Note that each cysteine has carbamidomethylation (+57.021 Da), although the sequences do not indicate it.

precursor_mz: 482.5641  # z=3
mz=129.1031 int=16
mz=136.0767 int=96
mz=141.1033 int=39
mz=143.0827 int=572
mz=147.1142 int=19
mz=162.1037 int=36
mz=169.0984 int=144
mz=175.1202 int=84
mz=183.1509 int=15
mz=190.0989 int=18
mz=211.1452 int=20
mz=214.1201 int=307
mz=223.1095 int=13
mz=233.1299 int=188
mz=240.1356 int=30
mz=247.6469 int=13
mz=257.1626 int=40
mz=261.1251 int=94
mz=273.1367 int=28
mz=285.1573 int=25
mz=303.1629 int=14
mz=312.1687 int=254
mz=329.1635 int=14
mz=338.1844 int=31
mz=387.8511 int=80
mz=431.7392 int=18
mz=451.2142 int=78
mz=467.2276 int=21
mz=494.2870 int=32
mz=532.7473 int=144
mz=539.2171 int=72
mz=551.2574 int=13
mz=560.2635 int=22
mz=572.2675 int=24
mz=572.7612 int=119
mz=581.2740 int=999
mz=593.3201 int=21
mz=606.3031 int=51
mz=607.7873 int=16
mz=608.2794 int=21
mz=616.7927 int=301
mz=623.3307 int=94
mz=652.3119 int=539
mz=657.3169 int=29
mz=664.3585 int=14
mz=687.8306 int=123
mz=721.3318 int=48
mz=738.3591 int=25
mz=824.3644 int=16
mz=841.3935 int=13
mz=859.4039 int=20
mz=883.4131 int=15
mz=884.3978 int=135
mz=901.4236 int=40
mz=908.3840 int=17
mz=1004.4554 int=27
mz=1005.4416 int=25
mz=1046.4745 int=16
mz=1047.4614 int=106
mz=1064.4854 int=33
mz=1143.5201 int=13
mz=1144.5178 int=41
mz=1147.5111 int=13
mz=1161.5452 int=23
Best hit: AAAAPYYDERYR [confident, 99%]
Mods: none
Elemental formula: C65H92N18O20
Theoretical neutral mass: 1444.6735 Da
Precursor error: -2.1 ppm
Explained intensity: 91%
Backbone bonds with an ion: 11 of 11
Protein match: Cleavage and polyadenylation specificity factor subunit 6 (LOC113500207, A0A7E5W943)
Protein positions: 712-723
Species: Trichoplusia ni
Residues whose order the peaks leave open: none
Explained peaks:
mz=129.1031 int=16 = ?
mz=136.0767 int=96 = Imm-Y
mz=141.1033 int=39 = internal-AP-CO
mz=143.0827 int=572 = b2
mz=147.1142 int=19 = ?
mz=162.1037 int=36 = ?
mz=169.0984 int=144 = internal-AP
mz=175.1202 int=84 = y1
mz=183.1509 int=15 = ?
mz=190.0989 int=18 = ?
mz=211.1452 int=20 = ?
mz=214.1201 int=307 = b3
mz=223.1095 int=13 = ?
mz=233.1299 int=188 = internal-PY-CO
mz=240.1356 int=30 = internal-AAP
mz=247.6469 int=13 = y3²⁺
mz=257.1626 int=40 = a4
mz=261.1251 int=94 = internal-PY
mz=273.1367 int=28 = ?
mz=285.1573 int=25 = b4
mz=303.1629 int=14 = y4-H2O²⁺
mz=312.1687 int=254 = y4²⁺
mz=329.1635 int=14 = ?
mz=338.1844 int=31 = y2
mz=387.8511 int=80 = ?
mz=431.7392 int=18 = ?
mz=451.2142 int=78 = y6²⁺
mz=467.2276 int=21 = ?
mz=494.2870 int=32 = y3
mz=532.7473 int=144 = y7²⁺
mz=539.2171 int=72 = internal-PYYD
mz=551.2574 int=13 = ?
mz=560.2635 int=22 = ?
mz=572.2675 int=24 = y8-H2O²⁺
mz=572.7612 int=119 = y8-NH3²⁺
mz=581.2740 int=999 = y8²⁺
mz=593.3201 int=21 = ?
mz=606.3031 int=51 = y4-NH3
mz=607.7873 int=16 = y9-H2O²⁺
mz=608.2794 int=21 = y9-NH3²⁺
mz=616.7927 int=301 = y9²⁺
mz=623.3307 int=94 = y4
mz=652.3119 int=539 = y10²⁺
mz=657.3169 int=29 = ?
mz=664.3585 int=14 = ?
mz=687.8306 int=123 = y11²⁺
mz=721.3318 int=48 = y5-NH3
mz=738.3591 int=25 = y5
mz=824.3644 int=16 = internal-PYYDER
mz=841.3935 int=13 = ?
mz=859.4039 int=20 = ?
mz=883.4131 int=15 = y6-H2O
mz=884.3978 int=135 = y6-NH3
mz=901.4236 int=40 = y6
mz=908.3840 int=17 = ?
mz=1004.4554 int=27 = ?
mz=1005.4416 int=25 = ?
mz=1046.4745 int=16 = y7-H2O
mz=1047.4614 int=106 = y7-NH3
mz=1064.4854 int=33 = y7
mz=1143.5201 int=13 = y8-H2O
mz=1144.5178 int=41 = y8-NH3
mz=1147.5111 int=13 = ?
mz=1161.5452 int=23 = y8

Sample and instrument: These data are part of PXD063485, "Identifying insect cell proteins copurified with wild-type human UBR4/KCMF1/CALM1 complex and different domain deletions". Sample from Trichoplusia ni. Sample details: strain: High Five cells; material: purified recombinant human UBR4/KCMF1/CALM1 complex with copurified insect proteins; extract: HisTrap affinity and size-exclusion purification. Proteolysis was carried out with trypsin. These are HCD spectra acquired on Orbitrap Exploris 480.